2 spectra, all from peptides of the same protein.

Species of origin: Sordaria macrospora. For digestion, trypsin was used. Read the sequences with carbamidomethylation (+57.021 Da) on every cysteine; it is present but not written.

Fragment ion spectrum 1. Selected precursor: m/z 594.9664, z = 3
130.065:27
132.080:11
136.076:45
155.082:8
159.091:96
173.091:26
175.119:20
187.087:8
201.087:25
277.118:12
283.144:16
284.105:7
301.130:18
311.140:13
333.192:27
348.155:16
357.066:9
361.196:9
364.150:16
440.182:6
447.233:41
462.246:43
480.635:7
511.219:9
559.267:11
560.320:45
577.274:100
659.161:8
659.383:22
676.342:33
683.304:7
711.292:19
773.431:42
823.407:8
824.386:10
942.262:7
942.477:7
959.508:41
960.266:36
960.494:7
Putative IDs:
1. AEYFEAIWNVINWK: 99%
Identified fragments: imm. Y 136.076, imm. W 159.091, a2 173.091, b2 201.087, FE internal 277.118, YF-CO internal 283.144, WN internal 301.130, YF internal 311.140, y2 333.192, FEA internal 348.155, b3 364.150, EYF internal 440.182, y3 447.233, b4 511.219, y4 560.320, y5 659.383, a6 683.304, b6 711.292, y6 773.431, b7 824.386, y7-NH3 942.477, y7 959.508

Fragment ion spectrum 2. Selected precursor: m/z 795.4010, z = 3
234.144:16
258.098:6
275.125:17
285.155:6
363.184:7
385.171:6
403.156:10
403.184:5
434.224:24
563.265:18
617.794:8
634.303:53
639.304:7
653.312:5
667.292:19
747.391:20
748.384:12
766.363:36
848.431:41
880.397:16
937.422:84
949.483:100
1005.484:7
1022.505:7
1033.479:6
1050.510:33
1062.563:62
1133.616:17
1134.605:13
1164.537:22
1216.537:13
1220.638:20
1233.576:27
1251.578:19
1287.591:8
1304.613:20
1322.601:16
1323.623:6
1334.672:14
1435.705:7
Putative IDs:
1. HHQTYVNGLNSALTTIAEAESK: 99%
Identified fragments: y2 234.144, b2 275.125, NGL internal 285.155, y3 363.184, b3-H2O 385.171, b3 403.184, y4 434.224, y5 563.265, y6 634.303, b5 667.292, y7 747.391, b6 766.363, y8 848.431, b7 880.397, b8 937.422, y9 949.483, b9-NH3 1033.479, b9 1050.510, y10 1062.563, y11 1133.616, b10 1164.537, y12 1220.638, b11-H2O 1233.576, b11 1251.578, b12-H2O 1304.613, b12 1322.601, y13 1334.672, b13 1435.705

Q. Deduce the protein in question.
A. Superoxide dismutase (SMACR_05700, A0A8S8ZSY2).

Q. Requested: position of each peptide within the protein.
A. HHQTYVNGLNSALTTIAEAESK (62-83), AEYFEAIWNVINWK (208-221).

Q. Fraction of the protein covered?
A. 16% of the sequence (36 out of 229 residues).